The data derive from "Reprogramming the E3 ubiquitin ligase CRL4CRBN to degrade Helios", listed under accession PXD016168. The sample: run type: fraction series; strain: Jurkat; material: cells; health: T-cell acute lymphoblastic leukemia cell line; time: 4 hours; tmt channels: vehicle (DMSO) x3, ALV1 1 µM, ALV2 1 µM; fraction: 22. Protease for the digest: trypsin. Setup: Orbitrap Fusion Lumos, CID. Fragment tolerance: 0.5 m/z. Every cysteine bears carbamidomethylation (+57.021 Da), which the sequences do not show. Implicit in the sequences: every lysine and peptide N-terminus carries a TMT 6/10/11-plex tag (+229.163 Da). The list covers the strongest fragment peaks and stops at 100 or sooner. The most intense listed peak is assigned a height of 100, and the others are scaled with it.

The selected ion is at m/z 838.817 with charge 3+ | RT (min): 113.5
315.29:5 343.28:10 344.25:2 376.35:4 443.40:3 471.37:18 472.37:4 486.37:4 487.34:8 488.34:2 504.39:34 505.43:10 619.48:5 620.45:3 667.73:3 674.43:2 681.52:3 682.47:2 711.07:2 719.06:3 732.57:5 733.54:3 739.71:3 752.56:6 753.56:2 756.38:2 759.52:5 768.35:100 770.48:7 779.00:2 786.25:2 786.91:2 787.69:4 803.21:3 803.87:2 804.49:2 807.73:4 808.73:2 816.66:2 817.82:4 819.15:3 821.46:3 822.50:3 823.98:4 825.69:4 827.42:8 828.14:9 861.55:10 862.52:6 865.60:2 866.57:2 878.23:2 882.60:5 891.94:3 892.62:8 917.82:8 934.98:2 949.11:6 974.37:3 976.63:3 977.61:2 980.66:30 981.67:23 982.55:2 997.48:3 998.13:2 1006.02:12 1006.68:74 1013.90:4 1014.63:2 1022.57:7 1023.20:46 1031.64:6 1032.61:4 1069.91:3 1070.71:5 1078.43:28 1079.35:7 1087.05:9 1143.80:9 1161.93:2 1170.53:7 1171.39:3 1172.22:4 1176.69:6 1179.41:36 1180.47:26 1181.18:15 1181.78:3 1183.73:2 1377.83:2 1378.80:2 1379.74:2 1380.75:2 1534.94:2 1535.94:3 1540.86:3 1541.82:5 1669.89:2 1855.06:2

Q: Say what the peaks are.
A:
| m/z | ion |
|---|---|
| 768.35 | y10++ |
| 504.39 | y2 |
| 980.66 | b7 |
| 1078.43 | y16-NH3++ |
| 981.67 | b7 M+1 |
| 471.37 | b2 |
| 1006.02 | b15++ |
| 343.28 | b1 |
| 505.43 | y2 M+1 |
| 861.55 | y5 |
| 1087.05 | y16++ |
| 827.42 | b12++ |
| 1022.57 | y15++ |
| 752.56 | b5 |
| 862.52 | y5 M+1 |
| 619.48 | y3 |
| 732.57 | y4 |
| 315.29 | a1 |
| 376.35 | y1 |
| 825.69 | y11++ |
| 472.37 | b2 M+1 |
| 486.37 | y2-H2O |
| 681.52 | b4 |
| 739.71 | y9++ |
| 1181.78 | b10 |
| 976.63 | y6 |
| 1535.94 | y10 M+1 |
| 733.54 | y4 M+1 |
| 620.45 | y3 M+1 |
| 443.40 | a2 |
| 1534.94 | y10 |
| 865.60 | b6 |
| 753.56 | b5 M+1 |
| 977.61 | y6 M+1 |
| 682.47 | b4 M+1 |

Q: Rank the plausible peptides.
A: IQPLAIDGGSKDEIDQK (0.99)

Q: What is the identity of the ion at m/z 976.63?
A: That peak, m/z 976.63, is y6: the last 6 residues (DEIDQK), charge 1+.